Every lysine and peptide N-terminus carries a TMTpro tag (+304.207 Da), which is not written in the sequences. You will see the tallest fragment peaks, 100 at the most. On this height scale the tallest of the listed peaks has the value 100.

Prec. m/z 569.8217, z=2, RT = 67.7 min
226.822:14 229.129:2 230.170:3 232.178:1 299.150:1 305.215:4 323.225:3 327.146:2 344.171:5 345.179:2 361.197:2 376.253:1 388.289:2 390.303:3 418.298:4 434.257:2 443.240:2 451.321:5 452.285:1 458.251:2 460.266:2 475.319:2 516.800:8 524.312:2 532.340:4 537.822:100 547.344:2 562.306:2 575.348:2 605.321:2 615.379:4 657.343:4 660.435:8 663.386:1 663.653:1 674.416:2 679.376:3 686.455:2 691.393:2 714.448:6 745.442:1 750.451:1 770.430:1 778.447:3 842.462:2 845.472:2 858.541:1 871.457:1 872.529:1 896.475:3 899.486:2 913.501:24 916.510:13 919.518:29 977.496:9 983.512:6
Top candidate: LGGM(+15.99)VWR 90%
Mods: oxidation on M4 | Calculated mass: 1137.6289 Da | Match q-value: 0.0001 | Stretches of unproven order: W6-R7
Interpreted peaks:
mz,ion
361.20,y2
460.27,y3
418.30,b1
475.32,b2
532.34,b3
679.38,b4
778.45,b5
344.17,y2-NH3
443.24,y3-NH3
657.34,y6-CH4SO
615.38,b4-CH4SO
714.45,b5-CH4SO
390.30,a1
750.45,a5
537.82,parent-CH4SO 2+
305.22,intact tag

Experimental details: The protease here was trypsin. Data were collected on Orbitrap Fusion Lumos.